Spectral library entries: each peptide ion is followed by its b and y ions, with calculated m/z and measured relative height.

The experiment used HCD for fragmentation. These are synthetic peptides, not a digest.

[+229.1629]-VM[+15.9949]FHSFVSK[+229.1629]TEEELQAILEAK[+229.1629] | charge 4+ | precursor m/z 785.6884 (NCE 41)
(576.36, 100) (y3),
(447.31, 96) (y2),
(689.44, 86) (y4),
(376.28, 70) (y1),
(676.02, 40) (b13+++),
(424.22, 34) (b5++),
(802.52, 24) (y5),
(1013.52, 24) (b13++),
(633.00, 19) (b12+++),
(380.70, 16) (b4++),
(329.24, 14) (b1),
(623.34, 14) (b3),
(713.71, 14) (b14+++),
(497.75, 11) (b6++),
(547.29, 11) (b7++),
(760.40, 11) (b4),
(873.56, 11) (y6),
(589.99, 9) (b11+++),
(476.27, 8) (b2),
(513.29, 7) (b9+++),
(847.43, 7) (b5),
(756.40, 6) (b15+++),
(769.43, 6) (b9++),
(1169.61, 6) (b16++),
(949.00, 5) (b12++),
(1024.09, 5) (y14++)

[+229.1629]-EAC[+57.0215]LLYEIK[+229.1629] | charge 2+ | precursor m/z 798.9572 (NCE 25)
(376.28, 100) (y1),
(1108.55, 55) (b7),
(489.36, 53) (y2),
(816.45, 50) (b5),
(703.36, 45) (b4),
(618.40, 40) (y3),
(1221.64, 32) (b8),
(359.21, 30) (b1),
(590.28, 30) (b3),
(894.55, 28) (y5),
(1238.70, 26) (y8),
(430.25, 23) (b2),
(979.51, 23) (b6),
(1167.66, 22) (y7),
(1007.63, 16) (y6)

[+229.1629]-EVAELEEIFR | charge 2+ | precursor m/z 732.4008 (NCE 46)
(658.36, 100) (b4),
(359.21, 76) (b1),
(175.12, 71) (y1),
(529.32, 43) (b3),
(458.28, 40) (b2),
(771.45, 33) (b5),
(900.49, 27) (b6),
(435.27, 21) (y3),
(564.31, 17) (y4),
(322.19, 16) (y2),
(806.44, 11) (y6),
(1029.53, 8) (b7),
(1105.59, 6) (y9),
(1006.52, 5) (y8),
(693.36, 4) (y5),
(935.48, 2) (y7)

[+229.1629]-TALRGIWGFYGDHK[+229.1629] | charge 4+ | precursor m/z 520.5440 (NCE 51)
(376.28, 100) (y1),
(257.17, 27) (y2++),
(542.83, 27) (b8++),
(513.33, 26) (y2),
(402.26, 23) (b2),
(515.34, 13) (b3),
(331.22, 11) (b1),
(336.22, 9) (b4++),
(685.38, 8) (y4),
(364.73, 6) (b5++),
(421.28, 6) (b6++),
(616.36, 4) (b9++),
(314.68, 3) (y3++),
(628.36, 3) (y3),
(1084.65, 3) (b8),
(343.20, 2) (y4++),
(424.73, 2) (y5++),
(841.55, 2) (b6),
(671.44, 1) (b4),
(783.92, 1) (b12++)

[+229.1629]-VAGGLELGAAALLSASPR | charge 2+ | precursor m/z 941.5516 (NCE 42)
(329.24, 100) (b1),
(756.45, 61) (b6),
(514.32, 45) (b4),
(400.28, 39) (b2),
(627.40, 32) (b5),
(272.17, 31) (y2),
(457.30, 23) (b3),
(926.55, 20) (b8),
(175.12, 19) (y1),
(997.59, 17) (b9),
(1013.57, 17) (y11),
(1126.66, 17) (y12),
(1553.86, 16) (y17),
(869.53, 15) (b7),
(517.27, 13) (y5),
(1139.66, 13) (b11),
(430.24, 12) (y4),
(1068.63, 12) (b10),
(359.20, 11) (y3),
(1255.70, 10) (y13),
(1482.83, 10) (y16),
(630.36, 9) (y6),
(885.52, 9) (y9),
(814.48, 8) (y8),
(743.44, 5) (y7),
(1425.81, 5) (y15),
(956.55, 4) (y10),
(1252.75, 4) (b12),
(1368.78, 3) (y14),
(1707.98, 3) (b17),
(1523.90, 2) (b15)

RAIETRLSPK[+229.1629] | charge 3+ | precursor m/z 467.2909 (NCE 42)
(473.33, 100) (y2),
(376.28, 70) (y1),
(622.38, 55) (y9++),
(465.80, 49) (y6++),
(470.27, 47) (b4),
(237.17, 33) (y2++),
(560.36, 33) (y3),
(571.32, 27) (b5),
(364.21, 25) (b6++),
(341.23, 18) (b3),
(673.44, 16) (y4),
(586.86, 12) (y8++),
(228.15, 9) (b2),
(530.32, 7) (y7++),
(464.27, 6) (b8++)